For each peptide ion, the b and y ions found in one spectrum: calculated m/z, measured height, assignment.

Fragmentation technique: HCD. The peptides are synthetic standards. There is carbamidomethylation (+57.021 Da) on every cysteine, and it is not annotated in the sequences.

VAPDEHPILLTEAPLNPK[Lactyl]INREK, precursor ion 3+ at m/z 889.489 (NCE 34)
147.113 = 0.58 <y1>;
171.113 = 0.34 <b2>;
432.257 = 0.24 <y3>;
546.299 = 0.63 <y4>;
859.431 = 0.17 <b8>;
972.515 = 0.74 <b9>;
1085.599 = 0.47 <b10>;
1142.637 = 0.80 <y19²⁺>;
1315.689 = 0.51 <b12>;
1386.726 = 1.00 <b13>

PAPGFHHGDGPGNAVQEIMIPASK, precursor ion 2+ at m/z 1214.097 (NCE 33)
147.113 = 0.04 <y1>;
169.097 = 0.12 <b2>;
234.145 = 0.19 <y2>;
305.182 = 0.08 <y3>;
402.235 = 1.00 <y4>;
515.319 = 0.10 <y5>;
607.299 = 0.13 <b6>;
621.276 = 0.04 <b13²⁺>;
656.794 = 0.16 <b14²⁺>;
706.329 = 0.12 <b15²⁺>;
744.358 = 0.08 <b7>;
770.358 = 0.20 <b16²⁺>;
801.379 = 0.06 <b8>;
834.879 = 0.41 <b17²⁺>;
891.421 = 0.22 <b18²⁺>;
916.406 = 0.17 <b9>;
956.942 = 0.12 <b19²⁺>;
1013.484 = 0.05 <b20²⁺>;
1130.052 = 0.06 <y22²⁺>;
1312.582 = 0.08 <b14>;
1411.650 = 0.13 <b15>;
1511.789 = 0.05 <y15>;
1912.876 = 0.08 <b19>

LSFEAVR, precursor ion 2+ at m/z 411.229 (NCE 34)
175.119 = 0.41 <y1>;
201.123 = 0.13 <b2>;
274.187 = 0.08 <y2>;
311.171 = 0.01 <y5²⁺>;
345.224 = 0.47 <y3>;
474.267 = 0.47 <y4>;
621.336 = 0.71 <y5>;
708.367 = 1.00 <y6>

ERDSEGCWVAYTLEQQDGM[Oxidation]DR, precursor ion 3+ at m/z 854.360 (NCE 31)
175.119 = 1.00 <y1>;
201.093 = 0.12 <b3²⁺>;
290.146 = 0.23 <y2>;
433.177 = 0.12 <y7²⁺>;
437.181 = 0.25 <y3>;
494.203 = 0.34 <y4>;
497.698 = 0.15 <y8²⁺>;
510.696 = 0.01 <b8²⁺>;
554.240 = 0.03 <y9²⁺>;
609.230 = 0.39 <y5>;
617.253 = 0.21 <b5>;
674.274 = 0.16 <b6>;
737.288 = 0.18 <y6>;
865.347 = 0.38 <y7>;
912.896 = 0.02 <b15²⁺>;
994.389 = 0.70 <y8>;
1062.950 = 0.04 <b18²⁺>;
1107.474 = 0.52 <y9>;
1208.521 = 0.37 <y10>;
1371.584 = 0.17 <y11>;
1442.622 = 0.09 <y12>

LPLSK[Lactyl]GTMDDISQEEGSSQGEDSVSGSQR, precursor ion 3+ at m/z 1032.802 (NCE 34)
175.119 = 0.37 <y1>;
211.144 = 0.09 <b2>;
303.178 = 0.13 <y2>;
324.228 = 0.05 <b3>;
390.210 = 0.08 <y3>;
411.260 = 0.05 <b4>;
447.231 = 0.38 <y4>;
534.263 = 1.00 <y5>;
611.376 = 0.12 <b5>;
622.316 = 0.04 <b11²⁺>;
633.331 = 0.20 <y6>;
668.398 = 0.06 <b6>;
720.363 = 0.66 <y7>;
769.445 = 0.08 <b7>;
794.382 = 0.08 <b14²⁺>;
835.390 = 0.39 <y8>;
900.486 = 0.06 <b8>;
964.433 = 0.23 <y9>;
1015.513 = 0.16 <b9>;
1021.454 = 0.99 <y10>;
1130.540 = 0.67 <b10>;
1149.513 = 0.18 <y11>;
1236.545 = 0.33 <y12>;
1243.624 = 0.16 <b11>;
1323.577 = 0.14 <y13>;
1325.587 = 0.05 <b25²⁺>;
1330.656 = 0.05 <b12>;
1380.599 = 0.36 <y14>;
1509.641 = 0.13 <y15>;
1638.684 = 0.05 <y16>;
1853.774 = 0.04 <y18>

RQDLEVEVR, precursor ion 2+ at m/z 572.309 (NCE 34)
175.119 = 0.83 <y1>;
274.187 = 1.00 <y2>;
285.167 = 0.03 <b2>;
371.198 = 0.04 <b6²⁺>;
400.194 = 0.30 <b3>;
502.298 = 0.11 <y4>;
513.278 = 0.05 <b4>;
631.341 = 0.03 <y5>;
642.321 = 0.27 <b5>;
741.389 = 0.14 <b6>;
744.425 = 0.27 <y6>;
859.452 = 0.11 <y7>;
870.432 = 0.93 <b7>;
969.500 = 0.14 <b8>;
987.511 = 0.19 <y8>

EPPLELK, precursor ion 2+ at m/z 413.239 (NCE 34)
147.113 = 0.52 <y1>;
227.103 = 0.03 <b2>;
260.197 = 0.54 <y2>;
300.192 = 0.19 <y5²⁺>;
348.718 = 0.05 <y6²⁺>;
389.239 = 0.28 <y3>;
437.239 = 0.03 <b4>;
502.324 = 0.34 <y4>;
599.376 = 1.00 <y5>

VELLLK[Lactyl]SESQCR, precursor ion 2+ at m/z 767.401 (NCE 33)
175.119 = 0.28 <y1>;
229.118 = 1.00 <b2>;
342.202 = 0.70 <b3>;
455.286 = 0.18 <b4>;
568.370 = 0.04 <b5>;
717.867 = 0.03 <y11²⁺>;
1359.682 = 0.02 <b11>

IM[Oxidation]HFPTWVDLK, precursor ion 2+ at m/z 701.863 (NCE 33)
147.113 = 0.35 <y1>;
260.197 = 0.36 <y2>;
261.127 = 0.08 <b2>;
375.224 = 0.18 <y3>;
398.186 = 0.26 <b3>;
474.292 = 0.09 <y4>;
503.274 = 0.01 <y8²⁺>;
545.254 = 0.16 <b4>;
571.803 = 0.14 <y9²⁺>;
572.268 = 0.01 <b9²⁺>;
645.321 = 0.05 <y10²⁺>;
660.372 = 0.08 <y5>;
743.354 = 0.02 <b6>;
761.419 = 0.06 <y6>;
858.472 = 1.00 <y7>;
929.434 = 0.02 <b7>;
1005.540 = 0.36 <y8>;
1028.502 = 0.02 <b8>;
1142.599 = 0.27 <y9>;
1256.613 = 0.01 <b10>

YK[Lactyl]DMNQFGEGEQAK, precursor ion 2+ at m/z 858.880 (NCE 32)
147.113 = 0.21 <y1>;
218.150 = 0.28 <y2>;
346.208 = 0.23 <y3>;
359.672 = 0.01 <y7²⁺>;
364.187 = 0.59 <b2>;
433.206 = 0.02 <y8²⁺>;
475.251 = 0.05 <y4>;
479.214 = 1.00 <b3>;
497.235 = 0.06 <y9²⁺>;
532.273 = 0.64 <y5>;
593.248 = 0.02 <b9²⁺>;
610.254 = 0.09 <b4>;
661.315 = 0.25 <y6>;
718.337 = 0.72 <y7>;
724.297 = 0.07 <b5>;
777.349 = 0.06 <y13²⁺>;
852.356 = 0.07 <b6>;
865.405 = 0.61 <y8>;
993.464 = 0.14 <y9>;
999.424 = 0.03 <b7>;
1107.506 = 0.40 <y10>;
1238.547 = 0.16 <y11>;
1353.574 = 0.52 <y12>;
1499.611 = 0.01 <b12>;
1553.690 = 0.01 <y13>

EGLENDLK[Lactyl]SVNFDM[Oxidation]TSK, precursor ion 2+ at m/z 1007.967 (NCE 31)
147.113 = 0.87 <y1>;
187.071 = 0.42 <b2>;
234.145 = 0.37 <y2>;
300.155 = 0.27 <b3>;
335.193 = 0.35 <y3>;
479.221 = 0.02 <y8²⁺>;
482.228 = 0.41 <y4>;
597.255 = 0.21 <y5>;
744.323 = 0.29 <y6>;
771.352 = 0.27 <b7>;
840.875 = 0.06 <b14²⁺>;
858.366 = 0.69 <y7>;
943.446 = 0.14 <y16²⁺>;
957.435 = 0.23 <y8>;
1044.467 = 1.00 <y9>;
1058.500 = 0.18 <b9>;
1244.583 = 0.52 <y10>;
1271.611 = 0.03 <b11>;
1357.667 = 0.09 <y11>;
1418.680 = 0.03 <b12>;
1586.737 = 0.10 <y13>

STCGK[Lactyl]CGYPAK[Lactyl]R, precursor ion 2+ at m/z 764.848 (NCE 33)
175.119 = 0.79 <y1>;
189.087 = 0.27 <b2>;
543.325 = 1.00 <y4>;
763.410 = 0.57 <y6>;
1180.578 = 0.14 <y9>

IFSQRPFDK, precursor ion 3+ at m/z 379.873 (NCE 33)
147.113 = 0.69 <y1>;
261.160 = 0.24 <b2>;
262.140 = 0.49 <y2>;
395.714 = 0.06 <y6²⁺>;
409.208 = 0.12 <y3>;
439.230 = 0.57 <y7²⁺>;
496.253 = 0.48 <b8²⁺>;
506.261 = 0.37 <y4>;
512.764 = 0.28 <y8²⁺>;
662.362 = 0.31 <y5>;
790.421 = 0.36 <y6>;
877.453 = 1.00 <y7>